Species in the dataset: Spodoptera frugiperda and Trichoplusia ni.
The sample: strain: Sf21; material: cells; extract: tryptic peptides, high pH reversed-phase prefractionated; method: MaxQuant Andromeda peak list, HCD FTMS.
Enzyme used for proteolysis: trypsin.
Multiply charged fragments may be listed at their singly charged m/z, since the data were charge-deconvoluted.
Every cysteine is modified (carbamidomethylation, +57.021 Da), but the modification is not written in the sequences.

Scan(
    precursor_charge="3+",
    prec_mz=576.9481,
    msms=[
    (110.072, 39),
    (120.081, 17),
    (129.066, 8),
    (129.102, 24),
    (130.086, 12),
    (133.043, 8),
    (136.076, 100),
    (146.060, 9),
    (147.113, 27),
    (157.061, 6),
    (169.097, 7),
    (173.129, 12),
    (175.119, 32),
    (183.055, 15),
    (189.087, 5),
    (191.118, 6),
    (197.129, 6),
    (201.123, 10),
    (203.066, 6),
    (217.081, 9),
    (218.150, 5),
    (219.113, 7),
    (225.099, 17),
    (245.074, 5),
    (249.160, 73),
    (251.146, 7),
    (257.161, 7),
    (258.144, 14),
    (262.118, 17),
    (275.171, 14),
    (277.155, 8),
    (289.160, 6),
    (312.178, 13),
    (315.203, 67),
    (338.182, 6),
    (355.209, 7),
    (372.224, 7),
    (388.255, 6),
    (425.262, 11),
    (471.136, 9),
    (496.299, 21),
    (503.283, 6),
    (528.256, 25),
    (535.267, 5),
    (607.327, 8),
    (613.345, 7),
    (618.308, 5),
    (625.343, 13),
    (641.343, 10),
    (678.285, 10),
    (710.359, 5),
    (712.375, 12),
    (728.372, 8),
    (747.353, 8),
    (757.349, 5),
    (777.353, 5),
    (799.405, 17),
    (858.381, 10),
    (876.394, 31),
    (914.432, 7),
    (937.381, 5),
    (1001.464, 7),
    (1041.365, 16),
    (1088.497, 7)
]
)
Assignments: y1 at 175.119 | y2 at 312.178 | y3 at 425.262 | y4 at 496.299 | y5 at 625.343 | y6 at 712.375 | y7 at 799.405 | y8 at 914.432 | y9 at 1001.464 | y10 at 1088.497 | b2 at 225.099 | b3 at 338.182 | b4 at 528.256 | b5 at 641.343 | b6 at 728.372 | y5-H2O at 607.327 | b6-H2O at 710.359 | a5 at 613.345 | imm(H) at 110.072
Candidate sequences: {"HSIW(kyn)LSSDSSEAIHR": "90%"}
Modified residues: oxidation to kynurenine on W4 | Formula: C73H113N23O26 | Theoretical neutral mass: 1727.8227 Da | Mass error: -0.1 ppm | Bonds covered: 13 of 14 | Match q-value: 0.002